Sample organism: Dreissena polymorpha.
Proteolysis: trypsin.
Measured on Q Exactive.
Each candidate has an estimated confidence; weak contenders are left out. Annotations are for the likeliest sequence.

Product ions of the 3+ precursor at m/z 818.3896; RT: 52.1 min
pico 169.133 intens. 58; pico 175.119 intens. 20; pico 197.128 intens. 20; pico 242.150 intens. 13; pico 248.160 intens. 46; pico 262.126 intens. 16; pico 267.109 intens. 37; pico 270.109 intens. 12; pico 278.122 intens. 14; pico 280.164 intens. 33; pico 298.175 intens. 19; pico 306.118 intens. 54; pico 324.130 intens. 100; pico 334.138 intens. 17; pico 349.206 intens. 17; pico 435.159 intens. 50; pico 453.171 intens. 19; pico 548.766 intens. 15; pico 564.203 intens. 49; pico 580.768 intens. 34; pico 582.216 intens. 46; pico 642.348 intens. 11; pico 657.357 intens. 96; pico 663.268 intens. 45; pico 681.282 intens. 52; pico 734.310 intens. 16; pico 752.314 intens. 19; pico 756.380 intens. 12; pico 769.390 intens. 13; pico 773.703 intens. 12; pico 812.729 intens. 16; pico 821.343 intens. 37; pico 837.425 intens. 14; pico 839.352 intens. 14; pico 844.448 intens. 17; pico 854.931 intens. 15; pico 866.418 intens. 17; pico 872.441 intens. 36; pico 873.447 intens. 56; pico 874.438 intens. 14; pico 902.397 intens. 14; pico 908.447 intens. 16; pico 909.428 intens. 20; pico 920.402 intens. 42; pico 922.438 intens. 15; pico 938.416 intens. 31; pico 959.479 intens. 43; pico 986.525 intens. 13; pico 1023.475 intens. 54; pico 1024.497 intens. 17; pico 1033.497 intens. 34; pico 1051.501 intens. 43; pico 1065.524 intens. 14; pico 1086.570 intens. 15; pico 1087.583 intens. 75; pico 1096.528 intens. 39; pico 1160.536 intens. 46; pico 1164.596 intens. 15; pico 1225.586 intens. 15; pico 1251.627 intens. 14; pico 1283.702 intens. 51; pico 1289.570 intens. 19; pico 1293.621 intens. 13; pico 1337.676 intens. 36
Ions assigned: y2 = 248.16, HE internal = 267.11, b3-18 = 306.12, b3 = 324.13, y3 = 349.21, b4-18 = 435.16, b4 = 453.17, b5-18 = 564.20, y10^2 = 580.77, b5 = 582.22, b6-18 = 663.27, b6 = 681.28, b7-18 = 734.31, b7 = 752.31, parent-17^3 = 812.73, b8-18 = 821.34, y7 = 837.43, b8 = 839.35, y8-64 = 844.45, y8 = 908.45, b9-18 = 920.40, b17^2 = 922.44, b9 = 938.42, y9-64 = 959.48, y9 = 1023.48, b10-18 = 1033.50, b10 = 1051.50, y19^2 = 1065.52, y10-64 = 1096.53, y10 = 1160.54, b11 = 1164.60, y11 = 1289.57, b12 = 1293.62
Peptide call: EGHEEVASVLLEHDANLNM[+15.9949]TTK (0.99)
PTMs: oxidation on M19; Elemental formula: C102H165N29O39S; Theoretical neutral mass: 2452.1540 Da; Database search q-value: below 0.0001; Protein: Ankyrin (DPMN_032706, A0A9D4RKC4); Location: 518-539; Organism: Dreissena polymorpha